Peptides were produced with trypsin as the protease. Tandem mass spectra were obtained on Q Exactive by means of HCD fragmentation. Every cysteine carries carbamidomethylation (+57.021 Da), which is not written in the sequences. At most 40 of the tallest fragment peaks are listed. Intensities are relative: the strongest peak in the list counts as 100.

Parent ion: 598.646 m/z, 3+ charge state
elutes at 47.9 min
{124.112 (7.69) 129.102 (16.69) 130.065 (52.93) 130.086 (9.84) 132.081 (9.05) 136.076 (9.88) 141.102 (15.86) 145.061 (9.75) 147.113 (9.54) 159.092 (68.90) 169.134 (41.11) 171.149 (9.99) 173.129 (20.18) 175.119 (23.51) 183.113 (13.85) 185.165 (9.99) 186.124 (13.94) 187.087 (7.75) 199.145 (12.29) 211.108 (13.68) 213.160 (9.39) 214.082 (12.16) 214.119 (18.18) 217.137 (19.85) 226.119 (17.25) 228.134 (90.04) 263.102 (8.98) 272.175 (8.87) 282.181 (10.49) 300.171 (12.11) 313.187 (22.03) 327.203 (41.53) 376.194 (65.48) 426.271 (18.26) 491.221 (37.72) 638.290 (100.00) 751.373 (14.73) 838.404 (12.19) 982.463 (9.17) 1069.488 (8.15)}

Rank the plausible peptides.
INVVLWSGSSIFDNSR (99%)

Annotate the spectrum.
y1: 175.119
y3: 376.194
y4: 491.221
y5: 638.290
y6: 751.373
y7: 838.404
y9: 982.463
y10: 1069.488
b2: 228.134
b3: 327.203
b4: 426.271
b2-NH3: 211.108
internal SG: 145.061
internal VV-CO: 171.149
internal VL-CO: 185.165
internal NV-CO: 186.124
internal VV: 199.145
internal VL: 213.160
internal NV: 214.119
internal FD: 263.102
internal LW-CO: 272.175
internal LW: 300.171
internal NVV: 313.187
immonium W: 159.092

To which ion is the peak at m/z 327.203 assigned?
That's b3 at m/z 327.203, in other words the first 3 residues (INV), charge 1+.

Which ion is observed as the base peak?
You are looking at y5 at m/z 638.290, which corresponds to the last 5 residues (FDNSR), charge 1+.

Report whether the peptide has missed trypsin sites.
No missed cleavages.

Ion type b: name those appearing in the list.
b2, b3 and b4.